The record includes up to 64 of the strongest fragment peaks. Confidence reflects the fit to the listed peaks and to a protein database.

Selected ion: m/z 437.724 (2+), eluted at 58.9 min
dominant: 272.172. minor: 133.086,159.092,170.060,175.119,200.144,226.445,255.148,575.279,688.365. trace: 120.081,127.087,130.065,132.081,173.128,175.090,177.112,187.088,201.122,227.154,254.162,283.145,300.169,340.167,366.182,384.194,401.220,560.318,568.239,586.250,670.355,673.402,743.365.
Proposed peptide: WLTSDPR
How sure: near certain
Not ruled out: none
Mods: none | Elemental formula: C39H59N11O12 | Theoretical neutral mass: 873.4345 Da | Explained intensity: 70% | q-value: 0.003 | Organism: Homo sapiens | Residues the ladder does not order: S4-D5
Fragment assignments:
272.172,y2
159.092,W immonium
255.148,y2-17
575.279,y5
175.119,y1
688.365,y6
300.169,b2
254.162,y2-18
401.220,b3
670.355,y6-18

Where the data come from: Derived from Homo sapiens. Conditions of this sample: material: decellularized placental extracellular matrix. Protease for the digest: trypsin. Which instrument? Orbitrap Exploris 480.